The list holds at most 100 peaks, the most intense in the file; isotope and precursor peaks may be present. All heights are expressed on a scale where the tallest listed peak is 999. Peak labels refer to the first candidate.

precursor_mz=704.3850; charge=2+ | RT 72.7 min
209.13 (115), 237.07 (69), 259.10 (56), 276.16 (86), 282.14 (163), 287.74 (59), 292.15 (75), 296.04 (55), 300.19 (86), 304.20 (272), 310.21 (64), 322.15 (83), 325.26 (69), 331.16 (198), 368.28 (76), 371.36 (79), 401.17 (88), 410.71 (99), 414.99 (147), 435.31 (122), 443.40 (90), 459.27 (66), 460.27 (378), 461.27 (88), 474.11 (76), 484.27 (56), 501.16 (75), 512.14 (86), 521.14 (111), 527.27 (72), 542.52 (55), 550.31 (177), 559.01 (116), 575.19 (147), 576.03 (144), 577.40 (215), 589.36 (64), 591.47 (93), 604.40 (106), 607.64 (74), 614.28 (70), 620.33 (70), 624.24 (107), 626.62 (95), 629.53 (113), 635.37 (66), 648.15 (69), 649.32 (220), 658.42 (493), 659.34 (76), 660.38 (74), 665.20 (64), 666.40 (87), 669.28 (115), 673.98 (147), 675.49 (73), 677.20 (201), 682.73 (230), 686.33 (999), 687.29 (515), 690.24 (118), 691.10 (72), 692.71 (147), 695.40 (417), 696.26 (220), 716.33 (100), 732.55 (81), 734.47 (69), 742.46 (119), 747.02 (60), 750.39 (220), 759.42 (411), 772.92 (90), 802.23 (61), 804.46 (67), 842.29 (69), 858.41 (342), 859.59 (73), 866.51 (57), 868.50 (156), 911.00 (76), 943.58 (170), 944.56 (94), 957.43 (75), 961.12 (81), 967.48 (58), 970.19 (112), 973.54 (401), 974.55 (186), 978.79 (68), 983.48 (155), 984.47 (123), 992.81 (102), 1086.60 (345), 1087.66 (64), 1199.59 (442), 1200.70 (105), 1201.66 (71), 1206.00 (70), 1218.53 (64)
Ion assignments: y6 = 658.42 | y7 = 759.42 | y8 = 858.41 | y9 = 973.54 | y10 = 1086.60 | y11 = 1199.59 | b2 = 209.13 | b3 = 322.15 | b4 = 435.31 | b5 = 550.31 | b6 = 649.32 | b7 = 750.39 | y2 or b3-H2O = 304.20 | parent-H2O++ = 695.40 | y6 isotope = 659.34 | y8 isotope = 859.59 | y9 isotope = 974.55 | y10 isotope = 1087.66 | y11 isotope = 1200.70
Best hit: HALLDVTPSAVER 0.99
Modified residues: none; Chemical formula: C61H102N18O20; Theoretical neutral mass: 1406.7518 Da; Matched intensity: 32%; Bonds covered: 6 of 12; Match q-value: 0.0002; From protein: Tight junction protein ZO-3 (TJP3, O62683); Position in protein: 662-674

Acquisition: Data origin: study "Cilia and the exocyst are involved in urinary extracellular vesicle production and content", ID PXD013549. This one is from Canis lupus familiaris. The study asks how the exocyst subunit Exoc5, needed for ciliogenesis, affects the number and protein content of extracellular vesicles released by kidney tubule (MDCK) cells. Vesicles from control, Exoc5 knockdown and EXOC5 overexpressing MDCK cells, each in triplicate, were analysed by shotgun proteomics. Experimental condition: strain: MDCK; material: extracellular vesicles from conditioned medium; medium: MEM with 5% exosome-depleted FBS; extract: ultracentrifugation pellet, tryptic digest. Proteolytic enzyme: trypsin. Instrument for these spectra: LTQ Orbitrap Elite. Fragment masses are of low resolution, good to about 0.5 m/z.